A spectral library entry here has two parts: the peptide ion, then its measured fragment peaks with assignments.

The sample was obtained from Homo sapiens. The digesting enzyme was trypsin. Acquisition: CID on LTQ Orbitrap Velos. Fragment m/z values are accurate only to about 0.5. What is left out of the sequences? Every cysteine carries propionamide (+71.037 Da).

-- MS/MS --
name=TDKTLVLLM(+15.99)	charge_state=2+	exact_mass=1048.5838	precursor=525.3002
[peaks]
166.0 : 24% = y1; 175.1 : 9%; 216.1 : 9%; 279.2 : 31% = y2;
288.1 : 15%; 319.3 : 14%; 345.2 : 7% = b3; 348.4 : 8%;
375.9 : 10%; 387.2 : 41%; 388.4 : 13%; 392.2 : 71% = y3;
412.2 : 9%; 430.3 : 9%; 440.1 : 13%; 443.1 : 10%;
460.8 : 7%; 472.8 : 16%; 475.6 : 10%; 478.3 : 7%;
480.4 : 7%; 482.1 : 12%; 491.3 : 42% = y4; 492.3 : 15% = y4 iso1;
493.3 : 14%; 495.1 : 9%; 497.1 : 8%; 498.4 : 11%;
500.4 : 75%; 501.4 : 19%; 502.9 : 8%; 503.9 : 10%;
506.5 : 18%; 507.3 : 35%; 508.2 : 31%; 509.2 : 7%;
510.2 : 20%; 511.5 : 9%; 514.3 : 7%; 515.6 : 21%;
516.6 : 100% = parent-H2O^2; 550.3 : 23%; 559.3 : 22% = b5; 560.5 : 11%;
595.7 : 8%; 621.5 : 7%; 635.6 : 12%; 637.5 : 42%;
638.5 : 16%; 657.4 : 7%; 658.4 : 95% = b6; 659.5 : 22% = b6 iso1;
663.4 : 15%; 672.9 : 7%; 705.5 : 7% = y6; 721.3 : 12%;
734.7 : 8%; 762.5 : 10%; 771.6 : 29% = b7; 772.7 : 12% = b7 iso1;
833.6 : 14% = y7; 835.8 : 7%; 884.6 : 48% = b8; 885.6 : 25% = b8 iso1
Conf.: high, 99%